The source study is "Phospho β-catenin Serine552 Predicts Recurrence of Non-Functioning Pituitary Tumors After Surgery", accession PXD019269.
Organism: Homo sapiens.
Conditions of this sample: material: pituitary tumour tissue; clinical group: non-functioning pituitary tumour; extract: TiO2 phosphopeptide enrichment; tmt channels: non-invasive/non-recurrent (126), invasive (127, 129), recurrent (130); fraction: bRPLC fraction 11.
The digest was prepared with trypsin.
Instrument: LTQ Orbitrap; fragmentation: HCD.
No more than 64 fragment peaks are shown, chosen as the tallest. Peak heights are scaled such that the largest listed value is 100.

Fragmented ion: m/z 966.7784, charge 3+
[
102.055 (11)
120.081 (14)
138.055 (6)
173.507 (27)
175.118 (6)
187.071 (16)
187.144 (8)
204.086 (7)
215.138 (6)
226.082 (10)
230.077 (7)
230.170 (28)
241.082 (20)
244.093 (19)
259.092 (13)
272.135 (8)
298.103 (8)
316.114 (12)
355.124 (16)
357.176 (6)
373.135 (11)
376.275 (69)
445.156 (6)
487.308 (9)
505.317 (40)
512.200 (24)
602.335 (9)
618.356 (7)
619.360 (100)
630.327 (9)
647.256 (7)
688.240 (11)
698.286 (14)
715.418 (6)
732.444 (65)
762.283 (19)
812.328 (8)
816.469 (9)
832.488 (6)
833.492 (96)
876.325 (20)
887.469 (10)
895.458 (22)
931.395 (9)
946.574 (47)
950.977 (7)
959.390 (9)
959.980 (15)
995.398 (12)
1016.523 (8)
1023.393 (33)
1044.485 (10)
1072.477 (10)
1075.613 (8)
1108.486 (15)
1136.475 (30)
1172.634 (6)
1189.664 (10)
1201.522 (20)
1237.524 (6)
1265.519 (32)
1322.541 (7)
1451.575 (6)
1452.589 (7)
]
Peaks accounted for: 376.275 (y1 +K[+229.1629]), 505.317 (y2 +E), 619.360 (y3 +N), 732.444 (y4 +L), 833.492 (y5 +T), 946.574 (y6 +L), 1075.613 (y7 +E), 1189.664 (y8 +N), 272.135 (b2 +RD), 647.256 (b5 +NM[+15.9949]N), 762.283 (b6 +D), 876.325 (b7 +N), 1023.393 (b8 +F), 512.200 (b8++), 1136.475 (b9 +L), 1265.519 (b10 +E), 1322.541 (b11 +G), 1451.575 (b12 +E), 487.308 (y2-H2O), 602.335 (y3-NH3), 715.418 (y4-NH3), 816.469 (y5-NH3), 1172.634 (y8-NH3), 698.286 (b6-CH4SO), 373.135 (b6-NH3++), 812.328 (b7-CH4SO), 959.390 (b8-CH4SO), 1072.477 (b9-CH4SO), 1201.522 (b10-CH4SO), 995.398 (a8), 1108.486 (a9), 1237.524 (a10), 187.071 (int(EG)), 187.144 (int(LT-CO)), 215.138 (int(LT)), 226.082 (int(EN-H2O)), 230.077 (int(DN)), 241.082 (int(EE-H2O)), 244.093 (int(EN)), 259.092 (int(EE)), 298.103 (int(EGE-H2O)), 316.114 (int(EGE)), 357.176 (int(NEL)), 445.156 (int(EGEE)), 102.055 (imm E), 120.081 (imm F), 230.170 (intact tag), 1452.589 (b12 M+1)
Candidates:
  RDNM[+15.9949]NDNFLEGEEENELTLNEK[+229.1629] [0.99]
Elemental formula: C116[13C]4H189N32[15N]O48S; Monoisotopic mass: 2897.3188 Da; Matched intensity: 84%; Cleavages seen: 17 of 21; Observed mass: 2897.313 Da